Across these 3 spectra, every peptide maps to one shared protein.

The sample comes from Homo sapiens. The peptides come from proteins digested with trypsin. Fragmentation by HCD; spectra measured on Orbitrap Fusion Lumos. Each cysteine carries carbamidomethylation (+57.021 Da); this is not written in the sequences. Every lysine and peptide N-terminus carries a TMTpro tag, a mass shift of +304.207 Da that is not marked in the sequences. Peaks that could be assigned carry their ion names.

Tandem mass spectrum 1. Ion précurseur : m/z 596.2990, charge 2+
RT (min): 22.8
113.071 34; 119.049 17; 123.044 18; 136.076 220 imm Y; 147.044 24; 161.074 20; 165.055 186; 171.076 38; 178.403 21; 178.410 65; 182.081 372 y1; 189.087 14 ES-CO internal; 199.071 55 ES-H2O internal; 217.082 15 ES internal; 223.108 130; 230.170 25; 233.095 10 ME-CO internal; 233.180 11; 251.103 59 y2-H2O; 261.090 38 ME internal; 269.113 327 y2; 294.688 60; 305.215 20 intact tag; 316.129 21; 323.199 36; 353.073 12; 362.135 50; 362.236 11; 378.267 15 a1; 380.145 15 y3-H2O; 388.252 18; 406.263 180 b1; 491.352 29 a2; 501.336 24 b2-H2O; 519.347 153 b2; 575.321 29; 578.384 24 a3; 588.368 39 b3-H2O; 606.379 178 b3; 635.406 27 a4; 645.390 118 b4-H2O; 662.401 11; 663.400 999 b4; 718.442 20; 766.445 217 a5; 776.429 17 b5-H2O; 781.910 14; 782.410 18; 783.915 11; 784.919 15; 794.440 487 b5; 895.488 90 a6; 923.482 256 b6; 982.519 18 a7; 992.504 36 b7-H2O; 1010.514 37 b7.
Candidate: TLSGMESY (confidence 99%)

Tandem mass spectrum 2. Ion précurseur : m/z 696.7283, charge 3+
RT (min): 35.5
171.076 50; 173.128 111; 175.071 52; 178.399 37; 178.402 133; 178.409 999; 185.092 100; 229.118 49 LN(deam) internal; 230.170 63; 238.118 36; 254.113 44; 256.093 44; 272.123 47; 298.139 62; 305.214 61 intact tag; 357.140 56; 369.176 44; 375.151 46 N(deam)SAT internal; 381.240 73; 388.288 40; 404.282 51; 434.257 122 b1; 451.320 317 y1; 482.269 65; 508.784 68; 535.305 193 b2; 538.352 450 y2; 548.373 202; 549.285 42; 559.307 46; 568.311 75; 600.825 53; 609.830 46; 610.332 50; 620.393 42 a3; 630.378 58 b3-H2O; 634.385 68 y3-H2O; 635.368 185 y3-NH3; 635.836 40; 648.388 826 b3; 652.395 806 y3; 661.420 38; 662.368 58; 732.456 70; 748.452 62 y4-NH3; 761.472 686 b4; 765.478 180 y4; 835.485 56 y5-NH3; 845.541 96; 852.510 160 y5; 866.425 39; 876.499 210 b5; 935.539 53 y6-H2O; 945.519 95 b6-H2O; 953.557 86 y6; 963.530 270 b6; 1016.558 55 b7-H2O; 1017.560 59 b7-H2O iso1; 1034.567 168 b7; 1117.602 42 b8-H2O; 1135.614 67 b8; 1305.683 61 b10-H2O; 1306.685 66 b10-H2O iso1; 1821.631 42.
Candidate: ETLLN(deam)SATTSLNSK (confidence 99%)

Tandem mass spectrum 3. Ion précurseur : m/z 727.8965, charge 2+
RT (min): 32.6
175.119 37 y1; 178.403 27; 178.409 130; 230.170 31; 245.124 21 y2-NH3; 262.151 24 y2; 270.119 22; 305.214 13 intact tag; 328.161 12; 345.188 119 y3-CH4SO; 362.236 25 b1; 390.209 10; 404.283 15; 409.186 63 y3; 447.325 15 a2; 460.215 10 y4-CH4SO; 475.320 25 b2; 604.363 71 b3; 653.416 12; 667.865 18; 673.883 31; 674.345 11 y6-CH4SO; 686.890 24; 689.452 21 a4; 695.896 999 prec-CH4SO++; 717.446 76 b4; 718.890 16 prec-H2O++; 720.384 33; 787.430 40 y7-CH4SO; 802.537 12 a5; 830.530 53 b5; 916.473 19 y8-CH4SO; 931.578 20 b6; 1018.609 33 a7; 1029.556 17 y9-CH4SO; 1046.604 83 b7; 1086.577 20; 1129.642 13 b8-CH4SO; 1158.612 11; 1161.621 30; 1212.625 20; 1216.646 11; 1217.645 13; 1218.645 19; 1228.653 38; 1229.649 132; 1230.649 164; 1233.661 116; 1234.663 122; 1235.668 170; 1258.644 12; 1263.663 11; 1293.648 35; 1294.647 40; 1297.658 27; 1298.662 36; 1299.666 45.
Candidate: GIEILTDM(ox)SR (confidence 99%)

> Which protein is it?
T-complex protein 1 subunit delta (CCT4, P50991).

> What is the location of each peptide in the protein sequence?
GIEILTDMSR (144-153), ETLLNSATTSLNSK (161-174), TLSGMESY (442-449).

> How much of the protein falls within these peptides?
Coverage by residue: 32 of 539 (6%).